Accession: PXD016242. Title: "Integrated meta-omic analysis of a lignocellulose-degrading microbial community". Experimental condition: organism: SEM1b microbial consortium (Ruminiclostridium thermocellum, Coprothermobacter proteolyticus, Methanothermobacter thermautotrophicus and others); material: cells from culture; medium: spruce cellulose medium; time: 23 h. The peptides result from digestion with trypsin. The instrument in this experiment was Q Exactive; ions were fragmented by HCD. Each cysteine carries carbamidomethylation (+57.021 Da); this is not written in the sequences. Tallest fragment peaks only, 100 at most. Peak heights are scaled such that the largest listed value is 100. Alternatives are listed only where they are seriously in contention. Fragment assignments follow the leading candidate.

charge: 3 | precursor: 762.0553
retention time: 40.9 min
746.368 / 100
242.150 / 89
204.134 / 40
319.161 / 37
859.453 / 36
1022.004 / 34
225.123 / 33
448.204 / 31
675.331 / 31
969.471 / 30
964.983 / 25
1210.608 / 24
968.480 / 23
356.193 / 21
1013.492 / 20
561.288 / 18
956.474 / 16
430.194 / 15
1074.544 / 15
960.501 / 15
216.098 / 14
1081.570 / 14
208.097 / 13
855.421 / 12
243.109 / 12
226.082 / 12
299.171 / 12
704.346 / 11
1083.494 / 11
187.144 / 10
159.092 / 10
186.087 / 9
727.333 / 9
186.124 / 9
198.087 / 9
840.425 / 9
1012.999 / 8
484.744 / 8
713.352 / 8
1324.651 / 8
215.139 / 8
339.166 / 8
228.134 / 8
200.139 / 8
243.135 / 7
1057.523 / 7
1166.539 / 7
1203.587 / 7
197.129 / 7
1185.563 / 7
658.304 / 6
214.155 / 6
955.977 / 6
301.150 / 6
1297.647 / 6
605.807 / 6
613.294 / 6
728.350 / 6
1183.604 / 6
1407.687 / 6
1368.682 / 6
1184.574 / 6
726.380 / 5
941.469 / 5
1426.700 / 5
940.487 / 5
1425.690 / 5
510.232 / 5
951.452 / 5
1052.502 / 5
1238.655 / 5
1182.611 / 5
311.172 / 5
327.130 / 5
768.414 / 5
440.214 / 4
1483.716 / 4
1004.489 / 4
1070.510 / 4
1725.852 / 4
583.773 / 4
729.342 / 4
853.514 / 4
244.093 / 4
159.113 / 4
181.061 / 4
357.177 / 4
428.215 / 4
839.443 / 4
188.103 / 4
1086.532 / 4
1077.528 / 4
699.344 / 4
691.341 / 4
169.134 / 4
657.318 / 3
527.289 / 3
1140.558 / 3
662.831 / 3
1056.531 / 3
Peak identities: 204.134 y2 +GK | 319.161 y3 +N(deam) | 448.204 y4 +E | 561.288 y5 +I | 675.331 y6 +N | 746.368 y7 +A | 859.453 y8 +I | 960.501 y9 +T | 1074.544 y10 +N | 1203.587 y11 +E | 964.983 y17++ | 1022.004 y18++ +N | 242.150 b2 +LQ | 356.193 b3 +N | 839.443 b7 | 968.480 b8 +E | 484.744 b8++ | 1081.570 b9 +L | 1210.608 b10 +E | 605.807 b10++ | 1324.651 b11 +N | 662.831 b11++ | 1425.690 b12 +T | 713.352 b12++ | 186.124 y2-H2O | 301.150 y3-H2O | 430.194 y4-H2O | 657.318 y6-H2O | 658.304 y6-NH3 | 729.342 y7-NH3 | 1056.531 y10-H2O | 1057.523 y10-NH3 | 955.977 y17-H2O++ | 956.474 y17-NH3++ | 1012.999 y18-H2O++ | 1013.492 y18-NH3++ | 1077.528 y19-NH3++ | 225.123 b2-NH3 | 339.166 b3-NH3 | 951.452 b8-NH3 | 1407.687 b12-H2O | 704.346 b12-H2O++ | 214.155 a2 | 940.487 a8 | 1182.611 a10 | 186.087 internal-AN | 187.144 internal-TI-CO | 188.103 internal-NT-CO | 197.129 internal-TI-H2O | 198.087 internal-NT-H2O | 200.139 internal-NI-CO | 215.139 internal-TI | 216.098 internal-NT | 226.082 internal-EN-H2O | 228.134 internal-NI | 243.109 internal-QN | 243.135 internal-EL | 244.093 internal-EN | 299.171 internal-IAN | 357.177 internal-LEN | 428.215 internal-ANIE | 613.294 internal-PTREE | 726.380 internal-PTREEL | 1426.700 b12 iso1
Best candidate: LQNPTREELENTIANIEN(deam)GK [high, 99%]
Molecular formula: C95H158N28O37
Monoisotopic mass: 2283.1343 Da
Explained intensity: 80%
Taxon: Acetivibrio thermocellus
Residues whose order the peaks leave open: L1-Q2, P4-E7, G19-K20